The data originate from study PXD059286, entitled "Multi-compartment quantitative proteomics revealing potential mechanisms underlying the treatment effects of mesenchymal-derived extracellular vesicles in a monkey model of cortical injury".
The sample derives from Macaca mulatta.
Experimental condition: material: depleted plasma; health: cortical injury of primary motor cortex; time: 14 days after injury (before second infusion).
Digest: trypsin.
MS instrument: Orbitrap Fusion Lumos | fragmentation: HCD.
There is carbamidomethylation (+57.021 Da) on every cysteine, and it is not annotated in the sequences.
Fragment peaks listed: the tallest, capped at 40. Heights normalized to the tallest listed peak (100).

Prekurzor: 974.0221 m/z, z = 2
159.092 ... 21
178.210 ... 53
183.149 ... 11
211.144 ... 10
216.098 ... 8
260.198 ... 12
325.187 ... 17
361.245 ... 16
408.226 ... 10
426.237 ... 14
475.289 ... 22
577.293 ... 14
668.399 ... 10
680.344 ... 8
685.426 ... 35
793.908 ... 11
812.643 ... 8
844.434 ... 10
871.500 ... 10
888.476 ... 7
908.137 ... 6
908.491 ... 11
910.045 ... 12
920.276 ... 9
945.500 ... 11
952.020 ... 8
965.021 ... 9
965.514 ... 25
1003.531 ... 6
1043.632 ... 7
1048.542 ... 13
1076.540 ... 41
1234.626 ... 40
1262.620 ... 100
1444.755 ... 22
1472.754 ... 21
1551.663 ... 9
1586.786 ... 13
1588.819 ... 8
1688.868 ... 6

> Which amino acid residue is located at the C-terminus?
Residue: lysine (K).

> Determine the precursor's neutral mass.
By the relation M = (m/z − 1.00728) × 2, M is 1946.030 Da.

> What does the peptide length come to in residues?
It has 16 residues.

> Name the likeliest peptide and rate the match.
RFICPLTGMWPINTLK, confident, 99%

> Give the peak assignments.
260.198 = y2, 361.245 = y3, 475.289 = y4, 685.426 = y6, 871.500 = y7, 577.293 = b4, 888.476 = b7, 945.500 = b8, 1076.540 = b9, 1262.620 = b10, 680.344 = b11^2, 1472.754 = b12, 1586.786 = b13, 793.908 = b13^2, 844.434 = b14^2, 668.399 = y6-NH3, 1048.542 = a9, 1234.626 = a10, 1444.755 = a12, 965.021 = precursor-H2O^2, 965.514 = precursor-NH3^2, 183.149 = internal PL-CO, 211.144 = internal PL, 216.098 = internal NT, 325.187 = internal PIN, 426.237 = internal PINT, 159.092 = imm W

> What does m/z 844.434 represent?
That's b14^2 at m/z 844.434, in other words the first 14 residues (RFICPLTGMWPINT), charge 2+.